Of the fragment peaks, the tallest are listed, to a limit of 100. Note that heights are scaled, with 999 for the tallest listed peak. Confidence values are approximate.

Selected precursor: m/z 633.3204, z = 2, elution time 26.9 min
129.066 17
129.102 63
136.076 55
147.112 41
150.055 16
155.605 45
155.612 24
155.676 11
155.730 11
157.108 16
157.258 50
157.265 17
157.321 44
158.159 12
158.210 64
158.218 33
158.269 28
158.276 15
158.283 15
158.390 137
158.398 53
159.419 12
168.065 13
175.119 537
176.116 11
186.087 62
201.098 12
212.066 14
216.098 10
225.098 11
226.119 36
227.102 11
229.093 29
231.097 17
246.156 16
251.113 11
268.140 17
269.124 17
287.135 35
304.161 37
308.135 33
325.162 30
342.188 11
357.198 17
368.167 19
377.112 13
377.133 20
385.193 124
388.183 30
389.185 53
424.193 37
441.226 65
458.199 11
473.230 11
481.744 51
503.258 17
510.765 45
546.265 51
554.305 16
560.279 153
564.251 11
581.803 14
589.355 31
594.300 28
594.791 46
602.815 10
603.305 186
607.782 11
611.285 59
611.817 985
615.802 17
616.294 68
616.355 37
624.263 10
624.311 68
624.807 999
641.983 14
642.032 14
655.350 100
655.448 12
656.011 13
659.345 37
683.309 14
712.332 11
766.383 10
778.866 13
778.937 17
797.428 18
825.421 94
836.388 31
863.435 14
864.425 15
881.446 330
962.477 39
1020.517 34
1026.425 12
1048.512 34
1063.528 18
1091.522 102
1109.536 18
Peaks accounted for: [(175.12, "y1"), (304.16, "y2"), (554.31, "y4"), (655.35, "y5"), (881.45, "y7"), (229.09, "b2"), (385.19, "b3"), (611.29, "b5"), (712.33, "b6"), (825.42, "b7"), (962.48, "b8"), (481.74, "b8++"), (1091.52, "b9"), (546.27, "b9++"), (157.11, "y1-H2O"), (287.14, "y2-NH3"), (424.19, "y3-NH3"), (766.38, "y6-H2O"), (863.44, "y7-H2O"), (864.43, "y7-NH3"), (1020.52, "y8-NH3"), (510.77, "y8-NH3++"), (212.07, "b2-NH3"), (368.17, "b3-NH3"), (473.23, "b8-NH3++"), (201.10, "a2"), (357.20, "a3"), (797.43, "a7"), (1063.53, "a9"), (624.31, "prec-H2O++"), (624.81, "prec-NH3++"), (227.10, "internal PE"), (231.10, "internal ET")]
Candidates, best first: {"[Carbamyl]-GQRPETLHER": "75%"}
Precursor neutral mass: 1264.626 Da

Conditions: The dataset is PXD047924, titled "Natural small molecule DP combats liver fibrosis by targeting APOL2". Origin (species): Homo sapiens. Experimental condition: strain: LX-2; material: hepatic stellate cell lysate (in vitro labeling); comparison: 10 µM DP-PT probe versus 10 µM DP-PT probe plus 50 µM DP. Proteins were subjected to digestion with trypsin. Instrument and fragmentation method: Q Exactive, HCD.